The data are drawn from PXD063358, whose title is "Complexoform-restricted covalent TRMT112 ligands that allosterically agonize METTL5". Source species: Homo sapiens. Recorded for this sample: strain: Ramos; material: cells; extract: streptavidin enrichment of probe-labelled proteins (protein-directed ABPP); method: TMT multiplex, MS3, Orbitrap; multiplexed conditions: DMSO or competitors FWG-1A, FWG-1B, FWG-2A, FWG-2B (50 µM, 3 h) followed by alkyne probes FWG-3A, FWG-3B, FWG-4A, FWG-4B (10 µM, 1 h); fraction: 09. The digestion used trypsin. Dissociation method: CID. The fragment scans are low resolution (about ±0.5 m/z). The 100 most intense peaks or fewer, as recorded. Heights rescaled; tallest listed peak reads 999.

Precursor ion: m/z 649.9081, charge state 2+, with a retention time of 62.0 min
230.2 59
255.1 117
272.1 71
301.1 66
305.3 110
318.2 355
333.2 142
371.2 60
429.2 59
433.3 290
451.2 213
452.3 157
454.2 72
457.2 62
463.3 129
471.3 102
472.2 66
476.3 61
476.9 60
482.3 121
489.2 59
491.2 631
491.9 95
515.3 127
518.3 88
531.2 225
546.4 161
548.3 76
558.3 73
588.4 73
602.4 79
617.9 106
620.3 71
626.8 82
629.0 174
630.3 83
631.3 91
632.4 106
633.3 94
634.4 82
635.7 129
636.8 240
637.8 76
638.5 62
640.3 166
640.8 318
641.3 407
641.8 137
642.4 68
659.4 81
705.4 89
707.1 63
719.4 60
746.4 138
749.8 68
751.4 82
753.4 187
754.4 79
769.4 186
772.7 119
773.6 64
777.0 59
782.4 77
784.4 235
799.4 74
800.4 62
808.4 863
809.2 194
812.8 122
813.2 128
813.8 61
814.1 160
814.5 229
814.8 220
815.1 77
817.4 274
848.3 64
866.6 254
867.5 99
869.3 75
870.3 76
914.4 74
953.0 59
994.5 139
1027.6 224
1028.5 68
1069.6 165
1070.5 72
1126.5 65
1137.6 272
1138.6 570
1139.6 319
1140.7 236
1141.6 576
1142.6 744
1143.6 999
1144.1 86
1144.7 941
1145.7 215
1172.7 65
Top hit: (tmtpro)-QILSAPLPR
How sure: 0.90
Theoretical neutral mass: 1297.8043 Da
Precursor error: -2.0 ppm
Bonds covered: 7 of 8
Source protein: Protein timeless homolog (TIMELESS, Q9UNS1)
Species: Homo sapiens
Neutral mass: 1297.802 Da
Labelled peaks:
* 255.1 = y2-NH3
* 272.1 = y2
* 433.3 = b1
* 482.3 = y4
* 518.3 = a2
* 546.4 = b2
* 640.3 = y6
* 640.8 = parent-H2O++
* 659.4 = b3
* 746.4 = b4
* 753.4 = y7
* 754.4 = y7 isotope
* 799.4 = b5-H2O
* 817.4 = b5
* 866.6 = y8
* 867.5 = y8 isotope
* 914.4 = b6
* 1027.6 = b7
* 1028.5 = b7 isotope